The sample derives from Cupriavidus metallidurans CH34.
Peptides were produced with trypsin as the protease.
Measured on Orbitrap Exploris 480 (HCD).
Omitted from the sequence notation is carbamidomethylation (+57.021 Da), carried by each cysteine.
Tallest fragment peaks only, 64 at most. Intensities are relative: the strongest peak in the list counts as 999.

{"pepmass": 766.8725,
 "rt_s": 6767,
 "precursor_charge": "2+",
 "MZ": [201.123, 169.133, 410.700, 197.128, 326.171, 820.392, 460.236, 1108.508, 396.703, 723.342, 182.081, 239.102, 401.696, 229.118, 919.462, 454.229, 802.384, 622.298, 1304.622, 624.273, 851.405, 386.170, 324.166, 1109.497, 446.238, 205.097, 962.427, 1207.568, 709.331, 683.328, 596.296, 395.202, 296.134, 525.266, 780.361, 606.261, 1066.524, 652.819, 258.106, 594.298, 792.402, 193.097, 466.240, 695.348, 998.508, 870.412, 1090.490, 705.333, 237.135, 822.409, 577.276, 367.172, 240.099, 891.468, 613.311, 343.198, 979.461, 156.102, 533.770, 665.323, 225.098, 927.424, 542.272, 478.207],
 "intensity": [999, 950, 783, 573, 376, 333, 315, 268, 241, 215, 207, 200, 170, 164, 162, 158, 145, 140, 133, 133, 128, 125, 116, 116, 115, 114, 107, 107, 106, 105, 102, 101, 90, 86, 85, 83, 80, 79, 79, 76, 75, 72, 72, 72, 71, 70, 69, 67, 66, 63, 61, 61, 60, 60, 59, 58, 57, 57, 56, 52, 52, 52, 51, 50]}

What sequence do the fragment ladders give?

With m/z 766.8725 and charge 2+, the precursor has a neutral mass of 1531.730 Da.

In the y series, reading runs from the C-terminus and begins at water plus a proton (19.018):
y1 182.081: +163.063 = Y
y2 239.102: +57.021 = G
y3 386.170: +147.068 = F
y5 622.298: +236.128 = a gap that could be H + V
y6 709.331: +87.033 = S
y7 780.361: +71.030 = A
y8 851.405: +71.044 = A
y9 979.461: +128.056 = Q
y10 1108.508: +129.047 = E
y11 1207.568: +99.060 = V
y12 1304.622: +97.054 = P
Step from the last y ion to MH+: 228.12 = a gap that could be D + L/I, or E + V

b ladder (N-terminus first), start = proton (1.007):
b2 229.118: +228.111 = a gap that could be D + L/I, or E + V, or M + P
b3 326.171: +97.053 = P

Reading, N- to C-terminus: <228.111>PVEQAAS<236.128>FGY (unresolved stretches are given as masses).

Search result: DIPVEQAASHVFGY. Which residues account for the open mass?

228.111 Da is DI, whose residues add up to 228.111.
236.128 Da is HV, whose residues add up to 236.127.
Total: 1531.731 Da calculated, 1531.730 Da from the precursor.

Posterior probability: 99%
Fragment annotation:
| m/z | ion |
|---|---|
| 182.081 | y1 +Y |
| 239.102 | y2 +G |
| 386.170 | y3 +F |
| 622.298 | y5 +HV |
| 709.331 | y6 +S |
| 780.361 | y7 +A |
| 851.405 | y8 +A |
| 979.461 | y9 +Q |
| 1108.508 | y10 +E |
| 1207.568 | y11 +V |
| 1304.622 | y12 +P |
| 652.819 | y12++ |
| 229.118 | b2 +DI |
| 326.171 | b3 +P |
| 962.427 | y9-NH3 |
| 1090.490 | y10-H2O |
| 201.123 | a2 |
| 296.134 | int(ASH) |
| 324.166 | int(SHV) |
| 367.172 | int(AASH) |
| 395.202 | int(ASHV) |
| 454.229 | int(PVEQ) |
| 525.266 | int(PVEQA) |